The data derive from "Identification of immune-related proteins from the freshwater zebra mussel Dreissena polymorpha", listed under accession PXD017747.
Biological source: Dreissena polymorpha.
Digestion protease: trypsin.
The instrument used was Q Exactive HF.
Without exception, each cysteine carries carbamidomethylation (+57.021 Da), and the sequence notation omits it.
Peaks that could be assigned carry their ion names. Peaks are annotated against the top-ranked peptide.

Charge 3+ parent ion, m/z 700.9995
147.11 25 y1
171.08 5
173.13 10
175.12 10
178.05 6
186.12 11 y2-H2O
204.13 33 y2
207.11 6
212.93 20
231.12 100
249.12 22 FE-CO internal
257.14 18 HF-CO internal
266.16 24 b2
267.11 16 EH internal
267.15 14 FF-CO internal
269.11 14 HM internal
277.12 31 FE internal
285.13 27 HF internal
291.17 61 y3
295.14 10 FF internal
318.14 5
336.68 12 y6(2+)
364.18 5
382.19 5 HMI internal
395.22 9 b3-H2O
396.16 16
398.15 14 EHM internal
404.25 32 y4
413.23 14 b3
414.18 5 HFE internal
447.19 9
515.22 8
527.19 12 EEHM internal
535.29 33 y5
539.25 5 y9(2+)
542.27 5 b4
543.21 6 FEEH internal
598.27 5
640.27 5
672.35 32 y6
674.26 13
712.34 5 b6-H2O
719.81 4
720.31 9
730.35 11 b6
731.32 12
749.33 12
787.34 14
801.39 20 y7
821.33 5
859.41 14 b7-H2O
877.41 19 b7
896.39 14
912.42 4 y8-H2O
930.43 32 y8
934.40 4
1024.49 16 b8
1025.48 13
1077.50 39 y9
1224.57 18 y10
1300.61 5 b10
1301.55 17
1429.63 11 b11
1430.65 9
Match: KHFETSFFFEEHMISGK
Conf.: 99%
Modifications: none
Elemental formula: C98H137N23O27S
Theoretical neutral mass: 2099.9775 Da
Bonds covered: 14 of 16
Measured neutral mass: 2099.977 Da